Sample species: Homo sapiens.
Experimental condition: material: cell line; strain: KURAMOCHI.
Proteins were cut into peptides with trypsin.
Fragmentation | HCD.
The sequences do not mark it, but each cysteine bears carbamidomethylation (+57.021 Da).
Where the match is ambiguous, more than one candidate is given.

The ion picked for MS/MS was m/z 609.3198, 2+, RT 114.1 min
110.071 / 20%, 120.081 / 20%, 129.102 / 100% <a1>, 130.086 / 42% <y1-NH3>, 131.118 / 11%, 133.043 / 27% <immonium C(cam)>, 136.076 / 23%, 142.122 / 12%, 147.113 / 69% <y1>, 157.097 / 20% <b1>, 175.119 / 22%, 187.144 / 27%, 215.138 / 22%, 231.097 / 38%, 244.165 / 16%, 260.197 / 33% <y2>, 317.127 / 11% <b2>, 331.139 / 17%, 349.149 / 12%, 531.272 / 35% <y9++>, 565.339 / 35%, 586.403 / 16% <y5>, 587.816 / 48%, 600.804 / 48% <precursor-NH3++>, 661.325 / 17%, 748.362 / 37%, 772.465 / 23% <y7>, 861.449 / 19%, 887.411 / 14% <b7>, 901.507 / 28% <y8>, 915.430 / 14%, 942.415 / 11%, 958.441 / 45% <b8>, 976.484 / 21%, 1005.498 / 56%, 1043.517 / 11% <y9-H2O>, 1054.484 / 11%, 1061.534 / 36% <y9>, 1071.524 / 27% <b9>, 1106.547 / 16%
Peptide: (carb)-ICEADRVAIK (very high, 99%)
Molecular formula: C50H88N16O17S; Calculated monoisotopic mass: 1216.6234 Da; Species: Homo sapiens; Neutral mass: 1216.625 Da; Stretches of unproven order: A4-D5, R6-V7